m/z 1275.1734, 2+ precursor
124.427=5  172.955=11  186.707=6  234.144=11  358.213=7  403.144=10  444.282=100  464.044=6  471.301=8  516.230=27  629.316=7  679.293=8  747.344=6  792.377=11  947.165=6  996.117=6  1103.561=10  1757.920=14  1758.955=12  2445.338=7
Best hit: LSDAELYPIFLALSGGEETVPISK
ID confidence: high, 90%
PTMs: none
Precursor mass error: +0.4 ppm
Bond coverage: 6 of 23
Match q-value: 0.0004
Observed mass: 2548.332 Da
Order taken from the database: L1-E5, P8-L13, S14-V20, P21-I22, S23-K24
Peak identities: y4 444.282 | b5 516.230 | b7 792.377 | y2 234.144 | y11 1103.561 | internal-SDAE 403.144 | b6 629.316 | internal-PIF 358.213

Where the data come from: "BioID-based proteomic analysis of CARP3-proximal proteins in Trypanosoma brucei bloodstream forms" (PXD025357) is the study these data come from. Sample source (organism): Trypanosoma brucei. Protease used: trypsin. MS used: Q Exactive. Peaks come from MaxQuant's processed lists, in which most multiply charged fragments are given as 1+.